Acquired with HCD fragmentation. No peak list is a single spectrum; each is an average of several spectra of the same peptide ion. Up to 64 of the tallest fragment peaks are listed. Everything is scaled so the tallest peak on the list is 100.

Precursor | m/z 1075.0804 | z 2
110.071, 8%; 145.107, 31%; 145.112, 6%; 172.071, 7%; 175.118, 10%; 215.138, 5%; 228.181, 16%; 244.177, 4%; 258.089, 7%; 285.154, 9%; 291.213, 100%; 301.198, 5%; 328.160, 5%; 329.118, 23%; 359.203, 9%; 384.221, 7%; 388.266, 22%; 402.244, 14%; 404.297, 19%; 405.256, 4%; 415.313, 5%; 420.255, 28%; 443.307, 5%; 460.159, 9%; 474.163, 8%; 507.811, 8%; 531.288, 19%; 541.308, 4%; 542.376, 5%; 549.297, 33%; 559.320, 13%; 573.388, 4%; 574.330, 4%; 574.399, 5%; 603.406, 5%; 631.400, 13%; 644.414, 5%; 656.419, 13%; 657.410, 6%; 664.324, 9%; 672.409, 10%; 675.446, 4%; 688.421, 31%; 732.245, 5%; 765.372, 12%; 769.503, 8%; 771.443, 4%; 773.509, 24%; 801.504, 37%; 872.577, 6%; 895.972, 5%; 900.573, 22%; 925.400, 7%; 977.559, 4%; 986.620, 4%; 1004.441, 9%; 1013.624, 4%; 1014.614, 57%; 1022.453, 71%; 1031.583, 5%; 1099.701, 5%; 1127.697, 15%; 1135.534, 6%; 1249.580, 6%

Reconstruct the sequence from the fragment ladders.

The neutral mass calculated from the precursor m/z 1075.0804 and charge 2+ is 2148.146 Da.

Reading the y ions from the C-terminus, with water plus a proton (19.018) as the start:
y1 291.213: +272.195 = K(+144.10)
y2 420.255: +129.042 = E
y3 549.297: +129.042 = E
y4 664.324: +115.027 = D
y5 765.372: +101.048 = T
y? 925.400: +160.028 = a gap that fits C + G (order open)
y? 1022.453: +97.053 = P
y? 1135.534: +113.081 = L/I
y? 1249.580: +114.046 = N
From the last y ion up to MH+: 899.57 = unidentified residues

The b-ion series, read from the N-terminus, with a start of 1.007 (one proton):
b1 244.177: +243.170 = V with the terminal +144.10
b2 359.203: +115.026 = D
b3 631.400: +272.197 = K(+144.10)
b4 688.421: +57.021 = G
b5 801.504: +113.083 = L/I
b6 900.573: +99.069 = V
b7 1014.614: +114.041 = N
b8 1127.697: +113.083 = L/I

Putting the steps together: [iTRAQ4plex]-VDK[iTRAQ4plex]GLVNLP<gap 160.028>TDEEK[iTRAQ4plex]. This is not a full sequence. I and L are not distinguished.

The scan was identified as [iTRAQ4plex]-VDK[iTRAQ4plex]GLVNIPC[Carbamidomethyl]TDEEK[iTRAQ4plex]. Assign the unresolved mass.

160.028 Da is C[Carbamidomethyl], whose residues add up to 160.031.
Calculated mass 2148.146 Da; observed 2148.146 Da.

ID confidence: 0.99
Interpreted peaks:
y1	291.213
y2	420.255
y3	549.297
y4	664.324
y5	765.372
y6	925.400
y7	1022.453
y8	1135.534
y9	1249.580
y13^2+	895.972
b1	244.177
b2	359.203
b3	631.400
b4	688.421
b5	801.504
b6	900.573
b7	1014.614
b7^2+	507.811
b8	1127.697
y2-H2O	402.244
y3-H2O	531.288
y7-H2O	1004.441
a3	603.406
a5	773.509
a6	872.577
a7	986.620
a8	1099.701
int. PC[Carbamidomethyl]	258.089
int. GLVN	384.221
int. K[iTRAQ4plex]GL	443.307
int. PC[Carbamidomethyl]TD	474.163
int. K[iTRAQ4plex]GLV	542.376
int. PC[Carbamidomethyl]TDEE	732.245
cleaved tag	145.107